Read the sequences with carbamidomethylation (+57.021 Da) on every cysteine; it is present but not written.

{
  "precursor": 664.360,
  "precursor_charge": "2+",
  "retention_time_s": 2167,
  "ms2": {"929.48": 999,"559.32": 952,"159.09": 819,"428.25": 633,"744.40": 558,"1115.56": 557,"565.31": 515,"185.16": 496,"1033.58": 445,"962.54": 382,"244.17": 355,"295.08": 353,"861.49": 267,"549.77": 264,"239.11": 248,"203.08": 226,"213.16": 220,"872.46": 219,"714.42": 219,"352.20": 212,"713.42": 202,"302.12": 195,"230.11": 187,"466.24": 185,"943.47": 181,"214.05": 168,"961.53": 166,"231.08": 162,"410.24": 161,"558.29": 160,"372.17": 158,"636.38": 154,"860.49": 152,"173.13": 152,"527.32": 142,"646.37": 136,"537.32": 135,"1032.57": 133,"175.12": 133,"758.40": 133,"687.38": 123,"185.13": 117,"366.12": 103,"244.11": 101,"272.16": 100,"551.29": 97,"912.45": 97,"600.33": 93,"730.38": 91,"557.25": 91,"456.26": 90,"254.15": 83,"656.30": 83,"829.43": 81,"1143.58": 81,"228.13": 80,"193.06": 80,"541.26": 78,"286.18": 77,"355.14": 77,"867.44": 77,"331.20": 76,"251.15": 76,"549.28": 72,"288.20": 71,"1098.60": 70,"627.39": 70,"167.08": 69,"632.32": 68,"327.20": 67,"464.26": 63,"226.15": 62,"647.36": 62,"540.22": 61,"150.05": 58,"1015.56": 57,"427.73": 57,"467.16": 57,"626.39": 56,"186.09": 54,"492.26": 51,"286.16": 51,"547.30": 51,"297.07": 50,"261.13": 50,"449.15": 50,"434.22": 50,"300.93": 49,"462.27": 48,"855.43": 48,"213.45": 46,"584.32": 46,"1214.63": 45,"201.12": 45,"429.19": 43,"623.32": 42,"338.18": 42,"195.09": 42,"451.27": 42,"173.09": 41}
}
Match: LVWGQGQPSSLR (0.99)
Mods: none; Chemical formula: C59H94N18O17; Theoretical neutral mass: 1326.7044 Da; Intensity explained: 39%; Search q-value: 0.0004; Measured neutral mass: 1326.705 Da
Assigned peaks: {"159.09": "W immonium", "175.12": "y1", "185.16": "a2", "213.16": "b2", "288.20": "y2", "372.17": "internal-WGQ", "427.73": "y8-H2O^2+", "429.19": "internal-WGQG", "456.26": "b4", "462.27": "y4", "549.28": "y10-H2O^2+", "549.77": "y10-NH3^2+", "558.29": "y10^2+", "559.32": "y5", "584.32": "b5", "687.38": "y6", "744.40": "y7", "855.43": "y8-NH3", "872.46": "y8", "912.45": "y9-NH3", "929.48": "y9", "1115.56": "y10", "1214.63": "y11"}
Apparently also in the isolation window: M[+15.9949]M[+15.9949]ATFSVVPSPK (2+), giving y2 244.17, b2 295.08, y3 331.20, b3 366.12, y4 428.25, b4 467.16, y5 527.32, y6 626.39, y7 713.42, y8 860.49, y9 961.53, y10 1032.57

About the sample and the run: The sample: organism: Botrytis cinerea; strain: B05.10; material: mycelium; genotype: wild type; medium: YEPD; extract: anti-lactyllysine enriched tryptic peptides. Proteolysis was carried out with trypsin. Spectra were acquired by HCD fragmentation; the instrument was Q Exactive HF.